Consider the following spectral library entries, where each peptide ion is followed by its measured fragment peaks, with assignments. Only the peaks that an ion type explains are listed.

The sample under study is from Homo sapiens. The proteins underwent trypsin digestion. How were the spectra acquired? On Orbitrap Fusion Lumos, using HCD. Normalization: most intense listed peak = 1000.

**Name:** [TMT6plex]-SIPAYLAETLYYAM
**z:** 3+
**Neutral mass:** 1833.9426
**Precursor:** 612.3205
m/z;RelativeIntensity;label
1157.629;68;b9-H2O+
945.562;116;b7+
874.524;362;b6+
761.438;1000;b5+
733.444;160;a5+
598.376;601;b4+
499.338;57;a3+
430.286;361;b2+
402.292;41;a2+
317.204;42;b1+
302.134;52;int(AET)
284.124;190;int(AET-H2O)
230.170;167;intact tag
221.095;123;y2+
215.139;35;int(TL)
201.086;84;int(AE)
197.127;37;int(TL-H2O)
150.058;295;y1+
136.075;865;Imm-Y
Estimated probability: 99%